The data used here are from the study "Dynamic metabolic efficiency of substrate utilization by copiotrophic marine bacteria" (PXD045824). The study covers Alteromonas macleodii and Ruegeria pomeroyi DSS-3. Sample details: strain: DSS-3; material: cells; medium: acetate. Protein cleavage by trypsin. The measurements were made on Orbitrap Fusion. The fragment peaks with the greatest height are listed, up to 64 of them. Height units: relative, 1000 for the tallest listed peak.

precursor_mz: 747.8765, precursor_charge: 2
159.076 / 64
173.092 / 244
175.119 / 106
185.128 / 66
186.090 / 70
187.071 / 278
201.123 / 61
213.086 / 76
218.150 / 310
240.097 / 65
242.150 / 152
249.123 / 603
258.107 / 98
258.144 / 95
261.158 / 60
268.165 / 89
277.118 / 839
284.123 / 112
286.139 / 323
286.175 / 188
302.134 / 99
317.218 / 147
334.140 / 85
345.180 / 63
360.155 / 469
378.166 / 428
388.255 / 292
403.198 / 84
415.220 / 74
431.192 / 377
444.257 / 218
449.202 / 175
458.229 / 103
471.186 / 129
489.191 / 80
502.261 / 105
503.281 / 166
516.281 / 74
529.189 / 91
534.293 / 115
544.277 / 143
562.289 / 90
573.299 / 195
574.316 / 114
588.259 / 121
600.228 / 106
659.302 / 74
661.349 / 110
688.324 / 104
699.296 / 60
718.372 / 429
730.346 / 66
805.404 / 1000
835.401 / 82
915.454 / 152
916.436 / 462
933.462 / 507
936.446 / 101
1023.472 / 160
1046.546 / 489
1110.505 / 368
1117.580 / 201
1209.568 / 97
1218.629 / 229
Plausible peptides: {"FETALQSGSADAVAK": 0.99}
Mods: none
Molecular formula: C64H103N17O24
Theoretical neutral mass: 1493.7362 Da
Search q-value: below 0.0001
Taxon: Ruegeria pomeroyi
Order not shown by the fragments: F1-E2, A14-K15
Matched peaks:
| m/z | ion |
|---|---|
| 218.150 | y2 |
| 317.218 | y3 |
| 388.255 | y4 |
| 503.281 | y5 |
| 574.316 | y6 |
| 661.349 | y7 |
| 718.372 | y8 |
| 805.404 | y9 |
| 933.462 | y10 |
| 1046.546 | y11 |
| 1117.580 | y12 |
| 1218.629 | y13 |
| 277.118 | b2 |
| 378.166 | b3 |
| 449.202 | b4 |
| 562.289 | b5 |
| 201.123 | y2-17 |
| 915.454 | y10-18 |
| 916.436 | y10-17 |
| 458.229 | y10-18(2+) |
| 360.155 | b3-18 |
| 431.192 | b4-18 |
| 544.277 | b5-18 |
| 249.123 | a2 |
| 534.293 | a5 |
| 159.076 | internal SA |
| 173.092 | internal TA |
| 185.128 | internal AL |
| 242.150 | internal LQ |
| 258.107 | internal ADA |
| 268.165 | internal TAL-18 |
| 284.123 | internal ETA-18 |
| 286.175 | internal TAL |
| 302.134 | internal ETA |
| 415.220 | internal ETAL |
Likely interfering peptide: GEVVSSTFDEPATR, charge 2, m/z 747.86; its peaks: y1 175.119, b2 187.071, b3 286.139, y4 444.257, y5 573.299, y6 688.324, y8 936.446, y9 1023.472, y10 1110.505, y11 1209.568